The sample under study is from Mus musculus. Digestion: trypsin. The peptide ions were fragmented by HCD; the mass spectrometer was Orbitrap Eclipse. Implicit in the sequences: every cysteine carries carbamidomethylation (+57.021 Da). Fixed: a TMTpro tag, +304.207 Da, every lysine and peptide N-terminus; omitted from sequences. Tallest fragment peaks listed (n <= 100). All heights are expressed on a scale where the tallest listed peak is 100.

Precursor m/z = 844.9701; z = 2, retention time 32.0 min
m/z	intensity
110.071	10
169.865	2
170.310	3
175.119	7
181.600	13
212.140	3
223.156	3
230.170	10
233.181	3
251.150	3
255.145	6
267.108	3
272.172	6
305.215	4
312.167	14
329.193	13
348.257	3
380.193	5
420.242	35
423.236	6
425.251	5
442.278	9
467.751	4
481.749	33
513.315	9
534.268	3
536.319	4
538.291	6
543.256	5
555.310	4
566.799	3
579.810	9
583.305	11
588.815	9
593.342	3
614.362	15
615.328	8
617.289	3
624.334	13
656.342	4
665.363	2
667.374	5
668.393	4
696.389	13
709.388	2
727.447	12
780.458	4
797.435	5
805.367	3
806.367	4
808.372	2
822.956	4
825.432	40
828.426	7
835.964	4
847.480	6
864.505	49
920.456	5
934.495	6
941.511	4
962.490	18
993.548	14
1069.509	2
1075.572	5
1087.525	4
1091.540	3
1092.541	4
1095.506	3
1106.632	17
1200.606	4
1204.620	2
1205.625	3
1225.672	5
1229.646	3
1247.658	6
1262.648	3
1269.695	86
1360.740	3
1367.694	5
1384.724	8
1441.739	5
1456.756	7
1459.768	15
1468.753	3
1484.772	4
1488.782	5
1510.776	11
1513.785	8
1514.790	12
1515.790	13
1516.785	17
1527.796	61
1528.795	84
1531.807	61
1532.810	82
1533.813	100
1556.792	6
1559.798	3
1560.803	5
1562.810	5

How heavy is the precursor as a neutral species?
The calculation (m/z − 1.00728) × 2 returns 1687.926 Da.

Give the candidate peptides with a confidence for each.
#1 DYLEHITAIGPR - 99%

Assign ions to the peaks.
  110.071 Imm-H
  175.119 y1
  223.156 HI-CO internal
  251.150 HI internal
  255.145 y2-NH3
  267.108 EH internal
  272.172 y2
  305.215 whole tag
  312.167 y3-NH3
  329.193 y3
  380.193 LEH internal
  420.242 b1
  423.236 HITA internal
  425.251 y4-NH3
  442.278 y4
  513.315 y5
  538.291 b6^2+
  543.256 YLEH internal
  555.310 a2
  579.810 b7-H2O^2+
  583.305 b2
  588.815 b7^2+
  614.362 y6
  615.328 b8-H2O^2+
  624.334 b8^2+
  668.393 a3
  696.389 b3
  709.388 b10^2+
  727.447 y7
  797.435 a4
  825.432 b4
  835.964 p-H2O^2+
  847.480 y8-NH3
  864.505 y8
  934.495 a5
  962.490 b5
  993.548 y9
  1075.572 b6
  1106.632 y10
  1229.646 b8-H2O
  1247.658 b8
  1269.695 y11
  1360.740 b9